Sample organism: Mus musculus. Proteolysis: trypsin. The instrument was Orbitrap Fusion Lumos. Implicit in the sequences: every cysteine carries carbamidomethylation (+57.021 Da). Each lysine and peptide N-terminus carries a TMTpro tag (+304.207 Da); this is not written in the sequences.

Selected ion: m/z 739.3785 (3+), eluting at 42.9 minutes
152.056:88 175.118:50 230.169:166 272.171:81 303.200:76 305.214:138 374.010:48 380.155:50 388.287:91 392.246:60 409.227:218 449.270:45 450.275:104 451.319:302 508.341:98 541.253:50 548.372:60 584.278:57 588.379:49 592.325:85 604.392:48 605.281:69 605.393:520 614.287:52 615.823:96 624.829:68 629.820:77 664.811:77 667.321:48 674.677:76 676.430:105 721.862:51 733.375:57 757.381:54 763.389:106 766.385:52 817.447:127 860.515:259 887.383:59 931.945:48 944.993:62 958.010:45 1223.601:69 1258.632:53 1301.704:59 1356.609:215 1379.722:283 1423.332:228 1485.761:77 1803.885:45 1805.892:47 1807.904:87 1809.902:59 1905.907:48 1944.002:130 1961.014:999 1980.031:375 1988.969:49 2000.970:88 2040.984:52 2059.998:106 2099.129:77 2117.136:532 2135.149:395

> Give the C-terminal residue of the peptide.
Lysine (K).

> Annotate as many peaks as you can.
y1 451.32 | y2 508.34 | y3 605.39 | y3++ 303.20 | y4 676.43 | y6 860.52 | y10 1301.70 | b1 392.25 | b3 592.33 | b8++ 614.29 | b9 1356.61 | b5-H3PO4 817.45 | b5-H3PO4++ 409.23 | b7-H2O++ 541.25 | b8-H2O++ 605.28 | b9-H3PO4 1258.63 | b9-H3PO4++ 629.82 | b11-H3PO4++ 721.86 | b12-H3PO4++ 757.38 | precursor-H2O+++ 733.38 | cleaved tag 305.21

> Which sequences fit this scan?
SAERS[Phospho]PSQEPSAPGK
Estimated probability: 0.99
Other contenders: nothing close

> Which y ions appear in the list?
y1, y2, y3, y4, y6 and y10.

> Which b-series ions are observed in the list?
b1, b3, b8 and b9.

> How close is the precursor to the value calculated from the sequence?
Theory gives m/z 739.3783; the error is then +0.2 ppm.